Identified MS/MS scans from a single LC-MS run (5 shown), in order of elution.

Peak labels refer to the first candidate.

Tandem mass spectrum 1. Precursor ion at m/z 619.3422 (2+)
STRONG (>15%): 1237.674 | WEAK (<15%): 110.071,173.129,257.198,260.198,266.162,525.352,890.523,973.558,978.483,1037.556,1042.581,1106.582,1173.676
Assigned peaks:
  110.071 imm. H
  173.129 a2
  260.198 y2
  525.352 y4
  890.523 y7
  973.558 y8-CH4SO
  978.483 b8
  1037.556 y8
  1042.581 b9-CH4SO
  1106.582 b9
  1237.674 parent
Best match: SLM[Oxidation]DIHHKKL, probability 90%
PTMs: oxidation on M3; Monoisotopic mass: 1236.6649 Da; Precursor error: +4.0 ppm; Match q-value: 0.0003; From protein: GPALPP motifs-containing protein 1 (GPALPP1, Q8IXQ4); Organism: Homo sapiens

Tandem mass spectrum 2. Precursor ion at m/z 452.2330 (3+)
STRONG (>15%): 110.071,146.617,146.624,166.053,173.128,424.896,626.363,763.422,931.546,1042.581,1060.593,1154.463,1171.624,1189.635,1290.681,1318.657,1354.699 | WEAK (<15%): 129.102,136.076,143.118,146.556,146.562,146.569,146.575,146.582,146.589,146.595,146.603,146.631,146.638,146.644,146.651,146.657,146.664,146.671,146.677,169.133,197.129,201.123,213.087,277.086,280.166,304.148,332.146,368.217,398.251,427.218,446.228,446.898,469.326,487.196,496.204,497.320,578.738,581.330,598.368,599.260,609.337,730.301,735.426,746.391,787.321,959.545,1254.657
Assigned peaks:
  110.071 imm. H
  166.053 y1
  277.086 y2-H2O
  332.146 y3-CH4SO
  398.251 b3
  427.218 int. PVTE
  446.228 parent-H2O^3
  469.326 a4
  497.320 b4
  598.368 a5
  609.337 b5-NH3
  626.363 b5
  735.426 a6
  746.391 b6-NH3
  763.422 b6
  931.546 a8
  959.545 b8
  1042.581 b9-H2O
  1060.593 b9
  1171.624 b10-H2O
  1189.635 b10
Best match: RLQVEHPVTEM[Oxidation], probability 99%
PTMs: oxidation on M11; Monoisotopic mass: 1353.6711 Da; Precursor error: +4.5 ppm; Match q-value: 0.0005; From protein: Methylcrotonoyl-CoA carboxylase subunit alpha, mitochondrial (MCCC1, Q96RQ3); Organism: Homo sapiens

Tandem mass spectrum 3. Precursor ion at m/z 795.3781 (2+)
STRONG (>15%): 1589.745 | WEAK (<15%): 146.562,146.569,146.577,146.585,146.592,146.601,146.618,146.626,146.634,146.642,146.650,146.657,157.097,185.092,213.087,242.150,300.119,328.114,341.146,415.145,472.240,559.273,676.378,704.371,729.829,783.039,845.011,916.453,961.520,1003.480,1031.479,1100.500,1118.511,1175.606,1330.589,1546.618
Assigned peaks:
  157.097 a2
  185.092 b2
  242.150 y2-H2O
  300.119 b3
  415.145 b4
  472.240 y4
  559.273 y5
  729.829 b13^2
  1003.480 a9
  1031.479 b9
  1100.500 b10-H2O
  1118.511 b10
  1175.606 y10
  1330.589 b12
  1589.745 parent
Best match: SPDDPSRYISPDQL, probability 99%
PTMs: none; Monoisotopic mass: 1588.7369 Da; Precursor error: +3.0 ppm; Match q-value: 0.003; From protein: Alpha-enolase (ENO1, P06733); Organism: Homo sapiens

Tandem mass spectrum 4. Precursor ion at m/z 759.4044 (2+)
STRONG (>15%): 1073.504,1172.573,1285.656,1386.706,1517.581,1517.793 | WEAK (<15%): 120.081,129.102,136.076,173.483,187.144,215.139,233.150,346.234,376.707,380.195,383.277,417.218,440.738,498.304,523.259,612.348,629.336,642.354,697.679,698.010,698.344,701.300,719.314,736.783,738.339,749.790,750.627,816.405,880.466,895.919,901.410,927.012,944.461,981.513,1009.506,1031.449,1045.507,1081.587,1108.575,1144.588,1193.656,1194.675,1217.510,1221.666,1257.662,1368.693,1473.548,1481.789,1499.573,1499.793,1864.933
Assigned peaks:
  215.139 y2-H2O
  233.150 y2
  346.234 y3
  380.195 b6^2
  383.277 b3
  498.304 b4
  612.348 b5
  816.405 b7
  880.466 b8-CH4SO
  944.461 b8
  1009.506 b9-CH4SO
  1045.507 a9
  1073.504 b9
  1108.575 b10-CH4SO
  1172.573 b10
  1221.666 b11-CH4SO
  1257.662 a11
  1285.656 b11
  1368.693 b12-H2O
  1386.706 b12
  1517.793 parent
Best match: RIIDNM[Oxidation]GQEVITL, probability 99%
PTMs: oxidation on M6; Monoisotopic mass: 1516.7919 Da; Precursor error: +1.5 ppm; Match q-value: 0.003; From protein: Phospholipid scramblase 1 (PLSCR1, O15162); Organism: Homo sapiens

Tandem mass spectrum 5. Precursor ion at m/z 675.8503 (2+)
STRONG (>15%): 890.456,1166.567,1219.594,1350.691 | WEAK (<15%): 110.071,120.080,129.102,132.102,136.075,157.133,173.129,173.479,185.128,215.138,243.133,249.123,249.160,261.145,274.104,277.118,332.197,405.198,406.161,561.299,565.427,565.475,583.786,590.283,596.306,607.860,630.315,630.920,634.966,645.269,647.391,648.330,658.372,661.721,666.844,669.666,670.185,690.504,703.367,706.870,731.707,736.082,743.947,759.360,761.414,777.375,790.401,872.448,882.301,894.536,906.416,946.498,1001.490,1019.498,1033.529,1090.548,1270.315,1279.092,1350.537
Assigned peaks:
  120.080 imm. F
  132.102 y1
  157.133 a2
  185.128 b2
  243.133 y2-H2O
  249.123 int. FE-CO
  261.145 y2
  274.104 int. SGE
  277.118 int. FE
  332.197 b3
  405.198 y4
  406.161 int. FEE
  561.299 y5
  583.786 y10^2
  590.283 b5
  630.315 y6-H2O
  648.330 y6
  666.844 parent-H2O^2
  703.367 b6
  761.414 y7
  790.401 b7
  872.448 y8-H2O
  890.456 y8
  946.498 b8
  1001.490 y9-H2O
  1019.498 y9
  1033.529 b9
  1090.548 b10
  1166.567 y10
  1219.594 b11
  1350.691 parent
Best match: ALFEEISRSGEL, probability 99%
PTMs: none; Monoisotopic mass: 1349.6827 Da; Precursor error: +2.5 ppm; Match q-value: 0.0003; From protein: Structural maintenance of chromosomes protein 1A (SMC1A, Q14683); Organism: Homo sapiens

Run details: The sample was obtained from Homo sapiens. Sample conditions: run type: fraction series; strain: SK-N-MC expressing HLA-A*02:01; material: cells; health: Ewing sarcoma; treatment: untreated; extract: HLA class I peptides (bb7.2 immunoprecipitation); fraction: 7. No protease step here; the peptides were measured undigested. Measured on Orbitrap Fusion.